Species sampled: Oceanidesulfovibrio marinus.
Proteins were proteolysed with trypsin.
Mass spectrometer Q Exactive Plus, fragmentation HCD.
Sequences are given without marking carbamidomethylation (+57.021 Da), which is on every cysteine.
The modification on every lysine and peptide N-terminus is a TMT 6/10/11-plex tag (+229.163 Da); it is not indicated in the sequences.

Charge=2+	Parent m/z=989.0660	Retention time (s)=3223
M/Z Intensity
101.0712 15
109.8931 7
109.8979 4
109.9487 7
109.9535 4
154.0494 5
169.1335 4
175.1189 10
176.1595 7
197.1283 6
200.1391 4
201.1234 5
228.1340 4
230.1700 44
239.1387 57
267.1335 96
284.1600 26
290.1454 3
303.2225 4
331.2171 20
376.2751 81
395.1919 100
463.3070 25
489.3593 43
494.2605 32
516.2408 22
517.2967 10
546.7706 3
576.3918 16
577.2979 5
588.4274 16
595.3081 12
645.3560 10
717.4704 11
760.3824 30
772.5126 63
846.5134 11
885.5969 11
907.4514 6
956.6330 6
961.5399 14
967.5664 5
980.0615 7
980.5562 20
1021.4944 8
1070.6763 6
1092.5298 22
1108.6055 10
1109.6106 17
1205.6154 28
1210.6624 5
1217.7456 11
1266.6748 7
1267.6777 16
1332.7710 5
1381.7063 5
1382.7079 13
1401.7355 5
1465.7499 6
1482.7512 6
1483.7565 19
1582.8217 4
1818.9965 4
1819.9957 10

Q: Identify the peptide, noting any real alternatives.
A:
1. TWQDFNALPVLSK: almost certain, 99%

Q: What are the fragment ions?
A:
ion	m/z
Q immonium	101.0712
tag ion	230.1700
a_1	303.2225
b_1	331.2171
y_1	376.2751
y_2	463.3070
b_2	517.2967
y_3	576.3918
b_3	645.3560
b_4	760.3824
y_5	772.5126
y_6	885.5969
b_5	907.4514
y_7	956.6330
prec-H2O(2+)	980.0615
prec-NH3(2+)	980.5562
b_6	1021.4944
y_8	1070.6763
b_7	1092.5298
b_8	1205.6154
y_9	1217.7456
y_10	1332.7710
b_10	1401.7355